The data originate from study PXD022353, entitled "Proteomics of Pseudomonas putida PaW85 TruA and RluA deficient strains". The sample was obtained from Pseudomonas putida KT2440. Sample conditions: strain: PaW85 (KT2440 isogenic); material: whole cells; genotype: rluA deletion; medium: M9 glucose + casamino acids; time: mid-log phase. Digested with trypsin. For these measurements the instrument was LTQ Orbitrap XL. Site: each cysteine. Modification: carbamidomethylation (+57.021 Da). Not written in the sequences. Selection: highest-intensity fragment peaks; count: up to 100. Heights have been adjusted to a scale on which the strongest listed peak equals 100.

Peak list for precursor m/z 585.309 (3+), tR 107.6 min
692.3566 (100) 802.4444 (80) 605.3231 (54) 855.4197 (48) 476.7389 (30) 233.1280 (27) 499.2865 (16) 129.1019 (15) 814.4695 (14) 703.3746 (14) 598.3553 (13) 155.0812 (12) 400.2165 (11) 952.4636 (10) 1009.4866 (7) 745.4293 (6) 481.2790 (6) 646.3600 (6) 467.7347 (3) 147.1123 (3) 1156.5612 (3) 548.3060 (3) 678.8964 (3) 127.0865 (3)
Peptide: VGDKVVFGPYSGSNTVK (very strong, 99%)
Modified residues: none; Formula: C79H124N20O25; Monoisotopic mass: 1752.9046 Da; Share of listed intensity explained: 87%; Taxon: Pseudomonas putida; Order taken from the database: V1-K4, S13-V16
What each peak is:
- 127.0865: int GP-CO
- 129.1019: a2
- 147.1123: y1
- 155.0812: int GP
- 400.2165: b4
- 467.7347: y9-H2O 2+
- 476.7389: y9 2+
- 481.2790: b5-H2O
- 499.2865: b5
- 548.3060: y5
- 598.3553: b6
- 605.3231: y6
- 692.3566: y7
- 745.4293: b7
- 802.4444: b8
- 855.4197: y8
- 952.4636: y9
- 1009.4866: y10
- 1156.5612: y11